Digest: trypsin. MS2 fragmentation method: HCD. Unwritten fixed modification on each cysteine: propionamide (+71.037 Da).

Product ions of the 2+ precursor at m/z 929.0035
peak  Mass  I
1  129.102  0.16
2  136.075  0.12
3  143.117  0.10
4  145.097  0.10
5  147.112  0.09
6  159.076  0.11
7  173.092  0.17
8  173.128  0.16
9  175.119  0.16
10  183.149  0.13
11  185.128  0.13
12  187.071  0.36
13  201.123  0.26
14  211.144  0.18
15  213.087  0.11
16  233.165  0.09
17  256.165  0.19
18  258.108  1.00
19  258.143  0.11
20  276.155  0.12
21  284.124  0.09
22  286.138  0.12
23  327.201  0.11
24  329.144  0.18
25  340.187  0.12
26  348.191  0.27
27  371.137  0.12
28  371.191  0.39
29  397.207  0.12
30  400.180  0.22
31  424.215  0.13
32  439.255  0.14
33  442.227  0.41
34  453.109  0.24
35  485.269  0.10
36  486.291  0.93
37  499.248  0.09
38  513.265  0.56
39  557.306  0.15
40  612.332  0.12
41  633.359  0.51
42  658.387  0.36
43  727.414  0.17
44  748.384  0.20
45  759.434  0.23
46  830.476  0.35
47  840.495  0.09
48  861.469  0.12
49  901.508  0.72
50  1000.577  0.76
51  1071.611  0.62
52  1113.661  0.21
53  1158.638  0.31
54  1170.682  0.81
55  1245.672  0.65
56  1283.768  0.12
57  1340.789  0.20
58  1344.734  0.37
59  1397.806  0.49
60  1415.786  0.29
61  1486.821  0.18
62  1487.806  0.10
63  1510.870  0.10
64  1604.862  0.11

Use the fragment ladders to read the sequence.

Precursor m/z 929.0035 at 2+ works out to 1855.992 Da neutral mass.

For the y series, read from the C-terminus and start from water plus a proton (19.018):
y1 147.112: +128.094 = K
y2 276.155: +129.043 = E
y4 486.291: +210.136 = a gap consistent with L/I + P
y5 633.359: +147.068 = F
y6 748.384: +115.025 = D
y7 861.469: +113.085 = L/I
y9 1071.611: +210.142 = a gap consistent with L/I + P
y10 1158.638: +87.027 = S
y11 1245.672: +87.034 = S
y12 1344.734: +99.062 = V
y13 1415.786: +71.052 = A
y14 1486.821: +71.035 = A
MH+ - last y ion: 370.18 = residues left unassigned

Reading from the N-terminal end, the b series starts at a proton (1.007):
b ion 187.071: +186.064 = a gap consistent with W, or A + D, or E + G
b ion 258.108: +71.037 = A
b ion 371.191: +113.083 = L/I
b ion 442.227: +71.036 = A
b ion 513.265: +71.038 = A
b ion 612.332: +99.067 = V

That gives (186.064 Da)ALAAVSS(210.142 Da)LDF(210.136 Da)EK; these steps do not settle the rest. Mass does not tell L from I, so L stands for either.

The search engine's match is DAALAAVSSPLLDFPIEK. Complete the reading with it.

- DA: calculated 186.064, observed 186.064
- PL: calculated 210.137, observed 210.142
- PI: calculated 210.137, observed 210.136
Peptide mass: 1855.993 Da (calculated).

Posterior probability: 99%
Marked peaks: 129.102: y1-H2O; 147.112: y1; 159.076: a2; 183.149: internal PL-CO; 185.128: internal AL; 187.071: b2; 211.144: internal PL; 256.165: internal AAL; 258.108: b3; 258.143: y2-H2O; 276.155: y2; 327.201: internal AALA; 340.187: internal PIE; 371.191: b4; 424.215: b5-H2O; 439.255: internal PLLD; 442.227: b5; 485.269: a6; 486.291: y4; 513.265: b6; 612.332: b7; 633.359: y5; 748.384: y6; 861.469: y7; 1071.611: y9; 1158.638: y10; 1245.672: y11; 1344.734: y12; 1415.786: y13; 1486.821: y14